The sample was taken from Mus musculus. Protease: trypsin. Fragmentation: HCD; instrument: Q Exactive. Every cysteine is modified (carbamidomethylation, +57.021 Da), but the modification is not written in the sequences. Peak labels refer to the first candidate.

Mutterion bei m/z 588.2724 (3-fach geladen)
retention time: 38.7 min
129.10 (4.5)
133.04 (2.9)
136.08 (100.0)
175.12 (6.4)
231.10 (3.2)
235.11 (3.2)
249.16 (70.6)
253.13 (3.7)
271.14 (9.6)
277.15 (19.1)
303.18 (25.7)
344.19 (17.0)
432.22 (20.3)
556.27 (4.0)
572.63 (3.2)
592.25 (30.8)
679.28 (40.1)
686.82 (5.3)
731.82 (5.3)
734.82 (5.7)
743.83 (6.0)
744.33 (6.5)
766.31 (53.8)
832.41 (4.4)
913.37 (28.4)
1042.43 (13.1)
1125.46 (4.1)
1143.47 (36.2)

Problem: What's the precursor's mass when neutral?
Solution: 1761.795 Da, the result of (m/z minus 1.00728) times 3.

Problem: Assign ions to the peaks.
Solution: y1 +R at 175.12, y3 +GA at 303.18, y4 +E at 432.22, y5 +C at 592.25, y6 +S at 679.28, y7 +S at 766.31, y8 +F at 913.37, y9 +E at 1042.43, y10 +T at 1143.47, y12^2+ +TK[+114.0429] at 743.83, b2 +YL at 277.15, y10-H2O at 1125.46, y12-H2O^2+ at 734.82, b6-H2O at 832.41, a2 at 249.16, int. TE at 231.10, int. FS at 235.11, int. TK[+114.0429] at 344.19, imm. C(cam) at 133.04, imm. Y at 136.08, y12^2+ iso1 at 744.33

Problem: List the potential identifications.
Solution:
1. YLTK[+114.0429]TEFSSCEGAR	confident

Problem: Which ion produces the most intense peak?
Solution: The ion observed at m/z 136.08 is imm. Y. It represents the immonium ion of tyrosine.

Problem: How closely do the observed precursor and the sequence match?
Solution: Theoretical m/z 588.2737; mass error -2.2 ppm.